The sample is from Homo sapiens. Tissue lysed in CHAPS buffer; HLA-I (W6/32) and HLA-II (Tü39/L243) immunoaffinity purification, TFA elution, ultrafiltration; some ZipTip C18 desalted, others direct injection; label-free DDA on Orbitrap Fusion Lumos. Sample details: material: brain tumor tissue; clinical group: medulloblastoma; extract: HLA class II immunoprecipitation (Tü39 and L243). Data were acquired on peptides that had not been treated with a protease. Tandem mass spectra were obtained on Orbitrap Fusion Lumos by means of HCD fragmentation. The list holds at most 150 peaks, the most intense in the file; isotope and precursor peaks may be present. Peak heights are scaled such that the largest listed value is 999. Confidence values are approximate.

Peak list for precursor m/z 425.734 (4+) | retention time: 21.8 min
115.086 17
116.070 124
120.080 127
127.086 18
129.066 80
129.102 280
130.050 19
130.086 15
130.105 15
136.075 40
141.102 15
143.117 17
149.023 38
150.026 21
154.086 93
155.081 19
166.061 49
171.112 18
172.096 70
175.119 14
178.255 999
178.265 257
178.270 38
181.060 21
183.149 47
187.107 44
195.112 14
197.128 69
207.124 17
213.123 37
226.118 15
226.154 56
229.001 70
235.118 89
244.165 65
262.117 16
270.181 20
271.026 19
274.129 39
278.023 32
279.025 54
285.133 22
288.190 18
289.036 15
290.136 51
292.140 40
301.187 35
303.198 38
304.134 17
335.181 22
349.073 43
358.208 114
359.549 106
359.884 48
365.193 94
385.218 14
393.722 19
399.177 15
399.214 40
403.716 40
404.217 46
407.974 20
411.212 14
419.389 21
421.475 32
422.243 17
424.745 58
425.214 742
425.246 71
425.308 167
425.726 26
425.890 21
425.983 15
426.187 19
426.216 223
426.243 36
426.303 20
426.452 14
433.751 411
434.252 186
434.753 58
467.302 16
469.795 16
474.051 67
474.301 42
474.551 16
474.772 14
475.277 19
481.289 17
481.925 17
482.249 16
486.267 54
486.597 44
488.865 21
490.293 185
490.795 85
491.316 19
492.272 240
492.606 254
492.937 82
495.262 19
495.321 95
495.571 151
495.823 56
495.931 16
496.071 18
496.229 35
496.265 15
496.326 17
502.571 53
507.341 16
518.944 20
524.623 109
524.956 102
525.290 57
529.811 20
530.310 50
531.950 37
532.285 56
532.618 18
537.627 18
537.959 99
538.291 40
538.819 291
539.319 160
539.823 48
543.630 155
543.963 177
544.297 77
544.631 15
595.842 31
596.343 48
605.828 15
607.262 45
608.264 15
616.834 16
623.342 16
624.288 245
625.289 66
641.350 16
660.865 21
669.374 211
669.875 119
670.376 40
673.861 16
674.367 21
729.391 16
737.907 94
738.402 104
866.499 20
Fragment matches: 244.165 (y2 +PK), 301.187 (y3 +G), 358.208 (y4 +G), 495.262 (y5 +H), 866.499 (y8 +SRK), 433.751 (y8^2), 490.293 (y9^2 +L), 538.819 (y10^2 +P), 359.549 (y10^3), 595.842 (y11^2 +N), 669.374 (y12^2 +F), 737.907 (y13^2 +H), 492.272 (y13^3), 524.623 (y14^3 +P), 393.722 (y14^4), 543.630 (y15^3 +G), 407.974 (y15^4), 129.066 (b2 +AG), 226.118 (b3 +P), 624.288 (b6 +HFN), 129.102 (y1-18), 130.086 (y1-17), 226.154 (y2-18), 481.289 (y9-18^2), 529.811 (y10-18^2), 530.310 (y10-17^2), 660.865 (y12-17^2), 729.391 (y13-17^2), 607.262 (b6-17), 304.134 (b6-17^2), 421.475 (prec-17^4), 292.140 (GPH internal), 399.177 (HFN internal), 496.229 (PHFN internal), 120.080 (imm(F)), 130.105 (y1-18+i), 359.884 (y10^3+i), 434.252 (y8^2+i), 434.753 (y8^2+2i), 490.795 (y9^2+i), 492.606 (y13^3+i), 492.937 (y13^3+2i), 524.956 (y14^3+i), 525.290 (y14^3+2i), 539.319 (y10^2+i), 539.823 (y10^2+2i), 543.963 (y15^3+i), 544.297 (y15^3+2i), 544.631 (y15^3+3i), 608.264 (b6-17+i), 625.289 (b6+i), 669.875 (y12^2+i), 670.376 (y12^2+2i), 738.402 (y13^2+i)
Candidate: AGPHFNPLSRKHGGPK (secure, 99%)
Formula: C76H118N26O19; Calculated mass: 1698.9067 Da; Explained intensity: 47%; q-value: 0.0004; Source protein: Superoxide dismutase [Cu-Zn] (SOD1, P00441); Organism: Homo sapiens; Measured neutral mass: 1698.907 Da; Stretches of unproven order: S9-K11, P15-K16